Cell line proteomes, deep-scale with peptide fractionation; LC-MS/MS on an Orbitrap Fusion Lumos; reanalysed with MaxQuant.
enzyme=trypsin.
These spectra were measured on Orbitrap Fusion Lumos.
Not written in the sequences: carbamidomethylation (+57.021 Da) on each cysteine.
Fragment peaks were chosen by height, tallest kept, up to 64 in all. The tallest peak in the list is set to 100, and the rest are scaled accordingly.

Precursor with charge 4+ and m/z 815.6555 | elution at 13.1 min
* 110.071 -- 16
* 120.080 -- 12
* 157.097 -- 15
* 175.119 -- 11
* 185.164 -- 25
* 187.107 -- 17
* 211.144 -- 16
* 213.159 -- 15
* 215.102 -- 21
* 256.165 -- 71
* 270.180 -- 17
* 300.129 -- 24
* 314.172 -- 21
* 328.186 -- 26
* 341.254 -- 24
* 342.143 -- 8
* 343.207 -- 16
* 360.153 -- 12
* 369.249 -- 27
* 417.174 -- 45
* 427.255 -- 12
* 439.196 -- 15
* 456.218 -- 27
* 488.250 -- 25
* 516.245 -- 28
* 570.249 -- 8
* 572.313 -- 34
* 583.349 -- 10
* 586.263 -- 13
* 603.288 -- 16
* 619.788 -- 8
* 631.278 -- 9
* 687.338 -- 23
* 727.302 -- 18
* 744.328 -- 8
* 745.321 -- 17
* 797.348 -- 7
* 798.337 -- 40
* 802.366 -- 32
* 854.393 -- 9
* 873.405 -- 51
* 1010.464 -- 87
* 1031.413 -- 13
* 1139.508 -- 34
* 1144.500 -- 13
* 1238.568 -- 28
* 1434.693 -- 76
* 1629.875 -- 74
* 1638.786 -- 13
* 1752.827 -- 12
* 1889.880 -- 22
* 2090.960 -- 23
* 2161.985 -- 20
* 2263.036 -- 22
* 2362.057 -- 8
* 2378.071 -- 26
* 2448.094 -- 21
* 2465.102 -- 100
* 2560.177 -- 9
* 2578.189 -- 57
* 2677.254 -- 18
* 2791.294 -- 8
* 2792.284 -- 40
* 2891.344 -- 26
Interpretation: VGVIVDVLSDTASNHNGFPVVEHADDTQPAR
Probability correct: 99%
Calculated monoisotopic mass: 3258.5905 Da | Error: +0.7 ppm | Explained intensity: 71% | Bonds covered: 24 of 30 | Measured neutral mass: 3258.593 Da | Order not shown by the fragments: V1-G2, S13-N14, G17-F18, P19-V20, T27-Q28, P29-A30
Peak identities:
* 110.071 -- 16 "imm H"
* 120.080 -- 12 "imm F"
* 157.097 -- 15 "b2"
* 175.119 -- 11 "y1"
* 185.164 -- 25 "internal-VI-CO"
* 187.107 -- 17 "internal-VD-CO"
* 211.144 -- 16 "unassigned"
* 213.159 -- 15 "internal-VI"
* 215.102 -- 21 "internal-VD"
* 256.165 -- 71 "b3"
* 270.180 -- 17 "internal-GVI"
* 300.129 -- 24 "unassigned"
* 314.172 -- 21 "internal-VDV"
* 328.186 -- 26 "internal-IVD"
* 341.254 -- 24 "a4"
* 342.143 -- 8 "unassigned"
* 343.207 -- 16 "y3"
* 360.153 -- 12 "unassigned"
* 369.249 -- 27 "b4"
* 417.174 -- 45 "unassigned"
* 427.255 -- 12 "internal-VIVD"
* 439.196 -- 15 "unassigned"
* 456.218 -- 27 "unassigned"
* 488.250 -- 25 "unassigned"
* 516.245 -- 28 "unassigned"
* 570.249 -- 8 "unassigned"
* 572.313 -- 34 "y5"
* 583.349 -- 10 "b6"
* 586.263 -- 13 "unassigned"
* 603.288 -- 16 "unassigned"
* 619.788 -- 8 "y11^2+"
* 631.278 -- 9 "unassigned"
* 687.338 -- 23 "y6"
* 727.302 -- 18 "unassigned"
* 744.328 -- 8 "unassigned"
* 745.321 -- 17 "unassigned"
* 797.348 -- 7 "unassigned"
* 798.337 -- 40 "unassigned"
* 802.366 -- 32 "y7"
* 854.393 -- 9 "unassigned"
* 873.405 -- 51 "y8"
* 1010.464 -- 87 "y9"
* 1031.413 -- 13 "unassigned"
* 1139.508 -- 34 "y10"
* 1144.500 -- 13 "unassigned"
* 1238.568 -- 28 "y11"
* 1434.693 -- 76 "y13"
* 1629.875 -- 74 "unassigned"
* 1638.786 -- 13 "y15"
* 1752.827 -- 12 "y16"
* 1889.880 -- 22 "y17"
* 2090.960 -- 23 "y19"
* 2161.985 -- 20 "y20"
* 2263.036 -- 22 "y21"
* 2362.057 -- 8 "unassigned"
* 2378.071 -- 26 "y22"
* 2448.094 -- 21 "y23-NH3"
* 2465.102 -- 100 "y23"
* 2560.177 -- 9 "y24-H2O"
* 2578.189 -- 57 "y24"
* 2677.254 -- 18 "y25"
* 2791.294 -- 8 "unassigned"
* 2792.284 -- 40 "y26"
* 2891.344 -- 26 "y27"